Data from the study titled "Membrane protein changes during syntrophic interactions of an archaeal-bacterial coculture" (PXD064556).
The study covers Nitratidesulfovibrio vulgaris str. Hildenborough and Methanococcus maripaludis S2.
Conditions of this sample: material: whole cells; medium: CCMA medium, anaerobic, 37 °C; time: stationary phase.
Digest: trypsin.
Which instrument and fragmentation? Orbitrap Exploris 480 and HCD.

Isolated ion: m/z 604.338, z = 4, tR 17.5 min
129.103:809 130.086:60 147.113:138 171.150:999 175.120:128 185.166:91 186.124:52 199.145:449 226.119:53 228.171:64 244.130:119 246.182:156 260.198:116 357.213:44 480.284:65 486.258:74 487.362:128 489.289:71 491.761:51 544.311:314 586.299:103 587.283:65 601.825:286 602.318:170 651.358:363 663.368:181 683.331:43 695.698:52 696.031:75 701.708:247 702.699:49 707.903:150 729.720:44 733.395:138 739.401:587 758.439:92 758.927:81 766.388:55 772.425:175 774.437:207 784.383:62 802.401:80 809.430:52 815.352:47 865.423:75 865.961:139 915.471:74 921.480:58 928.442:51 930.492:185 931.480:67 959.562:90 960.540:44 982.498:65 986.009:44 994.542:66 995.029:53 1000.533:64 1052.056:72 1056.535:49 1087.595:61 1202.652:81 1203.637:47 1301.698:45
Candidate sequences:
1. VVIDKENTTIVDGAGKGDDIKAR | fairly confident
Elemental formula: C102H176N30O37; Monoisotopic mass: 2413.2813 Da; Share of listed intensity explained: 56%; Bonds covered: 12 of 22; Protein's organism: Nitratidesulfovibrio vulgaris; Neutral mass: 2413.323 Da
Explained peaks: {"a2": 171.150, "y21+++": 739.401, "b2": 199.145, "y13++": 651.358, "y11++": 544.311, "y12++": 601.825, "y20+++": 701.708, "y7": 774.437, "y18++": 930.492, "y19+++": 663.368, "y22+++": 772.425, "y14++": 707.903, "y17++": 865.961, "y1": 175.120, "y12": 1202.652, "y20++": 1052.056, "y19++": 994.542, "b9": 1000.533, "y11": 1087.595, "y18-H2O++": 921.480, "b9-H2O++": 491.761, "y13": 1301.698, "y19-NH3++": 986.009}